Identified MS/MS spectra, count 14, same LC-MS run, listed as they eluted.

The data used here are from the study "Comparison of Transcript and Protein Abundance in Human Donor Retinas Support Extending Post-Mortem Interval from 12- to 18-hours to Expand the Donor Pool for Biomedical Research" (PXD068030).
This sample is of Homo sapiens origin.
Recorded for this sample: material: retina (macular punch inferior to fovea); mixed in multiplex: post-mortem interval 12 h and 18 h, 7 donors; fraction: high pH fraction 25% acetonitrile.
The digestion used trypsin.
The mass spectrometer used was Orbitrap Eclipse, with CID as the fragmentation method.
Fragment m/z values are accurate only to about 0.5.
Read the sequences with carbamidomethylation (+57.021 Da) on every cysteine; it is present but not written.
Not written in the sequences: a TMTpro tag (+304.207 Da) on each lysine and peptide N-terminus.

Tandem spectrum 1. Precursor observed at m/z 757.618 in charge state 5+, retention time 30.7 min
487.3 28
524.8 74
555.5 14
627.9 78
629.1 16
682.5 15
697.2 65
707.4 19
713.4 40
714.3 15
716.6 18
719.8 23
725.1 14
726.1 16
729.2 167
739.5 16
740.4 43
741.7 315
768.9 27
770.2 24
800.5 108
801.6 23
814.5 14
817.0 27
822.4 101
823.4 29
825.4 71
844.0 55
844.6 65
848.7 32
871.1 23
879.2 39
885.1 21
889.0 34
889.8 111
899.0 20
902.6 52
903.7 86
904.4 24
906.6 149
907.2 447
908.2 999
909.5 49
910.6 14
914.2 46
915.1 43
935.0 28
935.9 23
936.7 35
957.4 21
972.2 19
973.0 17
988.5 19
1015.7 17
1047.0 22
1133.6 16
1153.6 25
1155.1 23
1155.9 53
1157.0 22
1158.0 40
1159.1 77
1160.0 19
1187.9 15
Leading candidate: SEGEDKPQSEGKPASQAKPESQPR (90%)
Calculated mass: 3783.0545 Da
Explained intensity: 12%
Bonds covered: 4 of 23
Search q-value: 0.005
From protein: Transcription elongation factor A protein-like 5 (TCEAL5, Q5H9L2)
Species: Homo sapiens
Peak annotations: y4 (487.3), y6 (713.4), y6 isotope (714.3), b12³⁺ (729.2), y12²⁺ (800.5), b5 (822.4), b5 isotope (823.4)

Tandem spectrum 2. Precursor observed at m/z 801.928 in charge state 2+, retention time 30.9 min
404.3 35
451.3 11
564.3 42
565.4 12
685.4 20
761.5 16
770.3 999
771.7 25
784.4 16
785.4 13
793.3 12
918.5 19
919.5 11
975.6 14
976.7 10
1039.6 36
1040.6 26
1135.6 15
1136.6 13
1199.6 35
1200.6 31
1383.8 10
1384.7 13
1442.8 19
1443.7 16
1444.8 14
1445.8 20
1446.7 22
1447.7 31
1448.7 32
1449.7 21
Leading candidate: VCPQESM(+15.99)K (90%)
Calculated mass: 1601.8402 Da
Explained intensity: 17%
Bonds covered: 4 of 7
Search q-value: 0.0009
From protein: Interphotoreceptor matrix proteoglycan 1 (IMPG1, Q17R60)
Species: Homo sapiens
Peak annotations: b1 (404.3), y1 (451.3), b2 (564.3), b2 isotope (565.4), y3 (685.4), b5 (918.5), b5 isotope (919.5), y6 (1039.6), y6 isotope (1040.6), y7 (1199.6), y7 isotope (1200.6)

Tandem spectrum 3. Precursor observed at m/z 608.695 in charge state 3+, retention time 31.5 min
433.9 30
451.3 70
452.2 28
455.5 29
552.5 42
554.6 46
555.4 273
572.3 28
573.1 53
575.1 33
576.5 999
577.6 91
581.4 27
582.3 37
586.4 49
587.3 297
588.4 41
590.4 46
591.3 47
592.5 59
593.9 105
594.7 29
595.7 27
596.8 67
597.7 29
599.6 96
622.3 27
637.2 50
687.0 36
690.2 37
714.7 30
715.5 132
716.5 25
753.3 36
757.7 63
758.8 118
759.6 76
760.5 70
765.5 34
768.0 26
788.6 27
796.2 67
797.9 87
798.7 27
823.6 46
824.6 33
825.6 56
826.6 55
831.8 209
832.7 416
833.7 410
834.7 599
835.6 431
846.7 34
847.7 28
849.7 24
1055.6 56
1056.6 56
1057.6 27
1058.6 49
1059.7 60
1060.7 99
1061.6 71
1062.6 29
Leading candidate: KEQDYTK (90%)
Calculated mass: 1823.0610 Da
Explained intensity: 9%
Bonds covered: 3 of 6
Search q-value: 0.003
From protein: Early endosome antigen 1 (EEA1, Q15075)
Species: Homo sapiens
Peak annotations: y1 (451.3), y1 isotope (452.2), y2 (552.5), b4²⁺ (555.4), y3 (715.5), y3 isotope (716.5)

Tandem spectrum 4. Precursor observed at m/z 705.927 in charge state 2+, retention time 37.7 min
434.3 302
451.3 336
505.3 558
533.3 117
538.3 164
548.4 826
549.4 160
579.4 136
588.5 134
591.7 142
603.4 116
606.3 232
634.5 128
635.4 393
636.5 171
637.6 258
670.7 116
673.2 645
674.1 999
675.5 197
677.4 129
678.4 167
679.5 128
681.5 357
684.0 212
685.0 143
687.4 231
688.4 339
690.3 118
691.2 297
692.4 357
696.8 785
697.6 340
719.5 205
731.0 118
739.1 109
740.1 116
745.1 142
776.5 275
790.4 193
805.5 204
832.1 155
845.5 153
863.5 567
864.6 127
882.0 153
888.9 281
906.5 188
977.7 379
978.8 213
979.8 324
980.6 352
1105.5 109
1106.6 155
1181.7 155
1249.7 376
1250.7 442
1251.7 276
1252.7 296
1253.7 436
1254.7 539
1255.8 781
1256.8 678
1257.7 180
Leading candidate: EATLGSPK (99%)
Calculated mass: 1409.8375 Da
Explained intensity: 36%
Bonds covered: 7 of 7
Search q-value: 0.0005
From protein: Ankyrin-2 (ANK2, Q01484)
Species: Homo sapiens
Peak annotations: b1 (434.3), y1 (451.3), b2 (505.3), y2 (548.4), y2 isotope (549.4), b3-H2O (588.5), b3 (606.3), y3 (635.4), y3 isotope (636.5), y4 (692.4), p-H2O²⁺ (696.8), b4 (719.5), b5 (776.5), y5 (805.5), b6-H2O (845.5), b6 (863.5), b6 isotope (864.6), y6 (906.5), y7 (977.7), y7 isotope (978.8)

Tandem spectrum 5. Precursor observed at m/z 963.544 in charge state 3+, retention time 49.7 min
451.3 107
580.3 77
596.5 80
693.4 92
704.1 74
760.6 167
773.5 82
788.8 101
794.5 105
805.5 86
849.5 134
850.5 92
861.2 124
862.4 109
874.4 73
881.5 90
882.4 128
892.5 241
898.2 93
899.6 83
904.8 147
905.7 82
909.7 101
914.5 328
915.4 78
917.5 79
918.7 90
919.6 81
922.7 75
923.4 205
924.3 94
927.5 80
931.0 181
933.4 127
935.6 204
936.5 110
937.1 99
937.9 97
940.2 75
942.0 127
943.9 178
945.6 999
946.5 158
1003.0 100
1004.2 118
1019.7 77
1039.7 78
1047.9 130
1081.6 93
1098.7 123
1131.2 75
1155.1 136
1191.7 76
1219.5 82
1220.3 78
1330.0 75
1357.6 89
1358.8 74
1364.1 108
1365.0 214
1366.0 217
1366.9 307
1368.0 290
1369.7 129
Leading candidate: GSKPGGVGTGLGGSSGTETLEK (99%)
Calculated mass: 2887.6073 Da
Explained intensity: 28%
Bonds covered: 13 of 21
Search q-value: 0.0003
From protein: OTU domain-containing protein 7B (OTUD7B, Q6GQQ9)
Species: Homo sapiens
Peak annotations: y1 (451.3), y2 (580.3), b7²⁺ (596.5), y3 (693.4), b10²⁺ (704.1), b11²⁺ (760.6), y4 (794.5), y15²⁺ (849.5), b14²⁺ (861.2), b3 (881.5), b15²⁺ (904.8), y5 (923.4), y5 isotope (924.3), y17²⁺ (927.5), b16²⁺ (933.4), b18²⁺ (1047.9), y7 (1081.6), b19²⁺ (1098.7), b20²⁺ (1155.1), b7 (1191.7), y11 (1369.7)

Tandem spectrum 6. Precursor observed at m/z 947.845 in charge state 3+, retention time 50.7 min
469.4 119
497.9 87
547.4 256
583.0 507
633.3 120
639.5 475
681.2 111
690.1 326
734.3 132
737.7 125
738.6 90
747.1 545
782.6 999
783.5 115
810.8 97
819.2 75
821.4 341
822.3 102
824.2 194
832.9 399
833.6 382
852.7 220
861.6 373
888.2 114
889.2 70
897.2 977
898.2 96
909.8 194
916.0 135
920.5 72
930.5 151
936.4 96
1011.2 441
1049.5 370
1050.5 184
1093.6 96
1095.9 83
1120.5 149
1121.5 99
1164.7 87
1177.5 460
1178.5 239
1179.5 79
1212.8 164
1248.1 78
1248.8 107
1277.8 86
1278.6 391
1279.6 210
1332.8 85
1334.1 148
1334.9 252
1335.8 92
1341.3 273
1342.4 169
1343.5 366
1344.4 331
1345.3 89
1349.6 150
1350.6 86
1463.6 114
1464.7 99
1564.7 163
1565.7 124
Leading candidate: KAEGVALTNATGAVESTSQAGDR (99%)
Calculated mass: 2840.5125 Da
Explained intensity: 74%
Bonds covered: 17 of 22
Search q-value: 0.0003
From protein: Protein kinase C and casein kinase substrate in neurons protein 1 (PACSIN1, Q9BY11)
Species: Homo sapiens
Peak annotations: b3²⁺ (469.4), b4²⁺ (497.9), b5²⁺ (547.4), b6²⁺ (583.0), y6 (633.3), b7²⁺ or y13²⁺ (639.5), b8²⁺ (690.1), y7 (734.3), b9²⁺ (747.1), b10²⁺ or y16²⁺ (782.6), y8 (821.4), y8 isotope (822.3), b11-H2O²⁺ (824.2), b11²⁺ (832.9), b12-H2O²⁺ (852.7), b12²⁺ (861.6), b13-H2O²⁺ (888.2), b13²⁺ (897.2), b3-NH3 (920.5), b15²⁺ (1011.2), y10 (1049.5), y10 isotope (1050.5), b5 (1093.6), y11 (1120.5), y11 isotope (1121.5), b6 (1164.7), y12 (1177.5), y12 isotope (1178.5), b19²⁺ (1212.8), b20²⁺ (1248.1), b7 (1277.8), y13 (1278.6), y13 isotope (1279.6), b22²⁺ (1334.1), y14 (1349.6), y14 isotope (1350.6), y15 (1463.6), y15 isotope (1464.7), y16 (1564.7), y16 isotope (1565.7)

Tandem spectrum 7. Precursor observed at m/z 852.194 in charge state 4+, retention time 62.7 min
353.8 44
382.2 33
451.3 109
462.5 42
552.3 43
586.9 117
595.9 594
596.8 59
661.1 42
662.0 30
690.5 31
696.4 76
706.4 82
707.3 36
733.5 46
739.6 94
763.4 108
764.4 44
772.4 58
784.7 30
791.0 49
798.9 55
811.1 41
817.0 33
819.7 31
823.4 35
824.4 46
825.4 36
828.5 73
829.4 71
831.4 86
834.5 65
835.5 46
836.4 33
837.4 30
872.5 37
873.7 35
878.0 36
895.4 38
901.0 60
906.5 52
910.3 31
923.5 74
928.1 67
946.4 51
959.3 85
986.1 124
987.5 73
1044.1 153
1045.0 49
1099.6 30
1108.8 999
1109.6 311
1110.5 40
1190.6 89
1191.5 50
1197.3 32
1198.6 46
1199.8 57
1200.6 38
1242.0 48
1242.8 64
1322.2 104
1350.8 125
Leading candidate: CKPGYDSQGSLDGLEPGLCGPGTK (90%)
Calculated mass: 3404.7526 Da
Explained intensity: 53%
Bonds covered: 9 of 23
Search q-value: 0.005
From protein: Interphotoreceptor matrix proteoglycan 1 (IMPG1, Q17R60)
Species: Homo sapiens
Peak annotations: y1 (451.3), y2 (552.3), y9-H2O²⁺ (586.9), y9²⁺ (595.9), y4 (706.4), y4 isotope (707.3), y5 (763.4), y5 isotope (764.4), y6 (923.5), b12²⁺ (959.3), b13²⁺ (987.5), b14²⁺ (1044.1), b15²⁺ (1108.8), y9 (1190.6), y9 isotope (1191.5), b19²⁺ (1322.2), b20²⁺ (1350.8)

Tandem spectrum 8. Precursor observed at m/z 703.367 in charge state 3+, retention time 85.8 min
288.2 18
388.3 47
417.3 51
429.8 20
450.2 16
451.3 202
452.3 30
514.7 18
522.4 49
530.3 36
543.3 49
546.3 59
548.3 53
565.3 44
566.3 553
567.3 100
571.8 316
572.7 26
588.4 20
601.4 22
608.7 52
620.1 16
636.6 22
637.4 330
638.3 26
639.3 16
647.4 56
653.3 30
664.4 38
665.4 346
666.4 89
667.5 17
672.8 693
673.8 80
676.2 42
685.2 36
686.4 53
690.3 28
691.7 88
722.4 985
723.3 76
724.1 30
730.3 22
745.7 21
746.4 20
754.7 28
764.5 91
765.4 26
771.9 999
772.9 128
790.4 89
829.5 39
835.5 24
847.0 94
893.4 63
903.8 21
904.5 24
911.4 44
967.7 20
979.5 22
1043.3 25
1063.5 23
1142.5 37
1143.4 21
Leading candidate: MEAEDYVMAVVDK (99%)
Calculated mass: 2107.0827 Da
Explained intensity: 74%
Bonds covered: 8 of 12
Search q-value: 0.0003
From protein: Microtubule-associated protein 1B (MAP1B, P46821)
Species: Homo sapiens
Peak annotations: y1 (451.3), y1 isotope (452.3), b6²⁺ (522.4), b2 (565.3), y2 (566.3), y2 isotope (567.3), b7²⁺ (571.8), b8²⁺ (637.4), y3-H2O (647.4), y3 (665.4), y3 isotope (666.4), b9²⁺ or y9²⁺ (672.8), b10²⁺ (722.4), y4 (764.5), b11²⁺ (771.9), b12²⁺ (829.5), y5 (835.5), b6 (1043.3), b7 (1142.5), b7 isotope (1143.4)

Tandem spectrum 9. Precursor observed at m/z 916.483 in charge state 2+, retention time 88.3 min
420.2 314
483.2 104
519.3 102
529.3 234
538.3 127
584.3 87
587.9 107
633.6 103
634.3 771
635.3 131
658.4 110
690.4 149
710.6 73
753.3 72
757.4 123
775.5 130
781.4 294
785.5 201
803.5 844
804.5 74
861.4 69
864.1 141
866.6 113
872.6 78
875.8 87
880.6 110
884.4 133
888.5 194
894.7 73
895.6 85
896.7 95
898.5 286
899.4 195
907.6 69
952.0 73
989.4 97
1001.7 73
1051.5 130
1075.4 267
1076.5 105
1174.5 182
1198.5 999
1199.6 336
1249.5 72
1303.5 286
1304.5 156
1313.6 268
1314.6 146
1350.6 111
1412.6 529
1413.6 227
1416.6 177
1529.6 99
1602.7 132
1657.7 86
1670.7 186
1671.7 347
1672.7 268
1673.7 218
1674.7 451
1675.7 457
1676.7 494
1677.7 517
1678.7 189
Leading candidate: DVDFMYVELIQR (99%)
Calculated mass: 1830.9511 Da
Explained intensity: 47%
Bonds covered: 10 of 11
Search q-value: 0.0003
From protein: DNA-dependent protein kinase catalytic subunit (PRKDC, P78527)
Species: Homo sapiens
Peak annotations: b1 (420.2), b2 (519.3), y4 (529.3), b3 (634.3), b3 isotope (635.3), y5 (658.4), a4 (753.3), y6 (757.4), b4 (781.4), a5 (884.4), p-H2O²⁺ (907.6), y8 (1051.5), b6 (1075.4), b6 isotope (1076.5), b7 (1174.5), y9 (1198.5), y9 isotope (1199.6), b8 (1303.5), b8 isotope (1304.5), y10 (1313.6), y10 isotope (1314.6), y11 (1412.6), y11 isotope (1413.6), b9 (1416.6), b10 (1529.6), b11 (1657.7)

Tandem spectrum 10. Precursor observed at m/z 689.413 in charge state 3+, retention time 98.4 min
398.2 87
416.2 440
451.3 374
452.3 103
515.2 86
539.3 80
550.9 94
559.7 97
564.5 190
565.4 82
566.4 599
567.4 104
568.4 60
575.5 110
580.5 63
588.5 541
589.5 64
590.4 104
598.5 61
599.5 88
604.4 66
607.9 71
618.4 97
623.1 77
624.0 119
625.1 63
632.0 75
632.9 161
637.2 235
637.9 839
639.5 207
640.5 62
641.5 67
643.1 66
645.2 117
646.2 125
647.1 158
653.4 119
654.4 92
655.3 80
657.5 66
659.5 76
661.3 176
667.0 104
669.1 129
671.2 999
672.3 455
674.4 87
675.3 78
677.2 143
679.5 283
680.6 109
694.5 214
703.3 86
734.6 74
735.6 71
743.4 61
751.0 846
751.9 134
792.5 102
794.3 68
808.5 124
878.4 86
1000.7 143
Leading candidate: ILTDIEEGVLIDK (90%)
Calculated mass: 2065.2168 Da
Explained intensity: 39%
Bonds covered: 6 of 12
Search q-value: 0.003
From protein: Oxygen-regulated protein 1 (RP1, P56715)
Species: Homo sapiens
Peak annotations: y1 (451.3), y1 isotope (452.3), y7²⁺ (539.3), y2 (566.4), y2 isotope (567.4), b8²⁺ (588.5), b9²⁺ (637.9), y3 (679.5), y3 isotope (680.6), b10²⁺ (694.5), b11²⁺ (751.0), y4 (792.5), b12²⁺ (808.5)

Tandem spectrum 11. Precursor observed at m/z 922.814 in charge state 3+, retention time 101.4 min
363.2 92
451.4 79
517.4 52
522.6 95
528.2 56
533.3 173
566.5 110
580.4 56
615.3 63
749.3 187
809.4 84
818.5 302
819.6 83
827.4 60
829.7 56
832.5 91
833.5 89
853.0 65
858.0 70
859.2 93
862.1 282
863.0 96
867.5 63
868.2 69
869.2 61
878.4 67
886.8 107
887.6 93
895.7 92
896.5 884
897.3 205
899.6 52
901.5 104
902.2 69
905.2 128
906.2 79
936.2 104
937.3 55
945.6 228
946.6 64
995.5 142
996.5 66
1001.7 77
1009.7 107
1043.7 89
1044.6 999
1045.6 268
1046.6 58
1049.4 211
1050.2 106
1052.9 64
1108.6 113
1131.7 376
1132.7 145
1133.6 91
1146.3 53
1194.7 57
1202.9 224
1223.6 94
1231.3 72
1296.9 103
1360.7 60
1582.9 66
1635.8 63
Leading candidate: LVEEGIVSPSDLDLVM(+15.99)SEGLGMR (99%)
Calculated mass: 2765.4152 Da
Explained intensity: 68%
Bonds covered: 15 of 22
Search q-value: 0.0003
From protein: Lambda-crystallin homolog (CRYL1, Q9Y2S2)
Species: Homo sapiens
Peak annotations: y3 (363.2), b2 (517.4), y5 (533.3), b8²⁺ (566.5), y7 (749.3), y15-H2O²⁺ (809.4), y15²⁺ (818.5), b5 (832.5), y16-H2O²⁺ (853.0), y16²⁺ (862.1), y8-H2O (878.4), b14²⁺ (886.8), y8 (896.5), y8 isotope (897.3), b15²⁺ (936.2), b6 (945.6), b6 isotope (946.6), y9 (995.5), b16²⁺ (1009.7), b7 (1044.6), b7 isotope (1045.6), y10 (1108.6), b8 (1131.7), b8 isotope (1132.7), b19²⁺ (1146.3), b20²⁺ (1202.9), y11 (1223.6), b21²⁺ (1231.3), b22²⁺ (1296.9), y15 (1635.8)

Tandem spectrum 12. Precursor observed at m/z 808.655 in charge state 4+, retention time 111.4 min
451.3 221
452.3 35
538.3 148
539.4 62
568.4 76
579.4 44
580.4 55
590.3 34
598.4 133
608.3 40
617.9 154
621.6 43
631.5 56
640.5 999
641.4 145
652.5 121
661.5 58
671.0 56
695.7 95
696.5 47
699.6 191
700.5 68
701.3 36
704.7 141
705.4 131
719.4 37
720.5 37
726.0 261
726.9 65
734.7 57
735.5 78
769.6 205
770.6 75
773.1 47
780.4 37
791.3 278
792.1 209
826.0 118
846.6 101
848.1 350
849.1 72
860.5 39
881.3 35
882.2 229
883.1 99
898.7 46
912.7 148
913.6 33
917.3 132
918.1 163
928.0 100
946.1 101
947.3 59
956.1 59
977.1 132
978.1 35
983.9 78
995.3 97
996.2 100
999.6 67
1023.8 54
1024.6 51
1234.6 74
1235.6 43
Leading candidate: AECLEDLVSFIIEEPPQDM(+15.99)DEK (90%)
Calculated mass: 3230.5860 Da
Explained intensity: 41%
Bonds covered: 8 of 21
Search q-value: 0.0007
From protein: Serine/threonine-protein phosphatase 6 regulatory subunit 3 (PPP6R3, Q5H9R7)
Species: Homo sapiens
Peak annotations: y1 (451.3), y1 isotope (452.3), y2 (580.4), b8²⁺ (617.9), y8²⁺ (640.5), y10²⁺ (769.6), b11²⁺ (791.3), y11²⁺ (826.0), b12²⁺ (848.1), b13²⁺ (912.7), y13²⁺ (956.1), b14²⁺ (977.1), y14²⁺ (999.6), b8 (1234.6), b8 isotope (1235.6)

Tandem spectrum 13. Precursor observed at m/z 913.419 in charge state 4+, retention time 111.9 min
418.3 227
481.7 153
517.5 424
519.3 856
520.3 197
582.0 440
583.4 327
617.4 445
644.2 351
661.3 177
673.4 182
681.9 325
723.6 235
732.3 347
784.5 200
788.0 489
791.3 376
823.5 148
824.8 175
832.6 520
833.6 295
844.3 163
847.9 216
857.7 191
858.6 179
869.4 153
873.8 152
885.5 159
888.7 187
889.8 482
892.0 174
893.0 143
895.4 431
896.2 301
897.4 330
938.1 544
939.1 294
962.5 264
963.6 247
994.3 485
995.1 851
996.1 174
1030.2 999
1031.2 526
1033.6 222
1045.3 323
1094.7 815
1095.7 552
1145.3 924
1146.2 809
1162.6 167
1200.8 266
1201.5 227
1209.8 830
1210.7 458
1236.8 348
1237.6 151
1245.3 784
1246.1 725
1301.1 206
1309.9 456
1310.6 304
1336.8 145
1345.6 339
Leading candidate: LTPGCEAEAETEAICFFVQQFTDM(+15.99)EHNR (99%)
Calculated mass: 3649.6448 Da
Explained intensity: 38%
Bonds covered: 14 of 27
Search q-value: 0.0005
From protein: Fatty acid synthase (FASN, P49327)
Species: Homo sapiens
Peak annotations: b1 (418.3), b2 (519.3), b2 isotope (520.3), y10²⁺ (661.3), b4 (673.4), y12²⁺ (784.5), b14²⁺ (888.7), y22³⁺ (897.4), y14²⁺ (938.1), b6 (962.5), y15²⁺ (994.3), y16²⁺ (1030.2), b7 (1033.6), y17²⁺ (1094.7), y18²⁺ (1145.3), b8 (1162.6), y19²⁺ (1209.8), y20²⁺ (1245.3), y21²⁺ (1309.9)

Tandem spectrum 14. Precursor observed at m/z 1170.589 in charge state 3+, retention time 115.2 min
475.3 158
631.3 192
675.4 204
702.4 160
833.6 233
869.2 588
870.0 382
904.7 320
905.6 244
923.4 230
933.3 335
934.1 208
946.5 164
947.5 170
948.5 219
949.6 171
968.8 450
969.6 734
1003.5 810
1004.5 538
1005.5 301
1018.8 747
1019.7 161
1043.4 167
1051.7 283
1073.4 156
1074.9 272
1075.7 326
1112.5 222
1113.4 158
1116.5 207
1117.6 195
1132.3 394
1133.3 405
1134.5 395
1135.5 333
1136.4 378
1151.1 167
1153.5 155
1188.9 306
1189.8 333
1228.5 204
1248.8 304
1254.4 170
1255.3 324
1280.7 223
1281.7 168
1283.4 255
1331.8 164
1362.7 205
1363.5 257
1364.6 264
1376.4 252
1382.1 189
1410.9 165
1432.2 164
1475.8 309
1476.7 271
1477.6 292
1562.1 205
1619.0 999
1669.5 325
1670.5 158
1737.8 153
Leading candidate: GLSISGEGGAFEQQAAGAVLDLMGDEAQNLTR (90%)
Calculated mass: 3508.7429 Da
Explained intensity: 38%
Bonds covered: 16 of 31
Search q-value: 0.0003
From protein: ATP-dependent RNA helicase DDX54 (DDX54, Q8TDD1)
Species: Homo sapiens
Peak annotations: b2 (475.3), y5 (631.3), b4 (675.4), y6 (702.4), b14²⁺ (833.6), b16²⁺ (904.7), y18²⁺ (923.4), b17²⁺ (933.3), y8 (946.5), b7 (948.5), b18²⁺ (968.8), y9 (1003.5), y9 isotope (1004.5), b20²⁺ (1074.9), y10-H2O (1116.5), b21²⁺ (1132.3), y10 (1134.5), y10 isotope (1135.5), b22²⁺ or y22²⁺ (1188.9), b23²⁺ (1254.4), b11 (1280.7), y12 (1362.7), y13 (1475.8), y13 isotope (1476.7)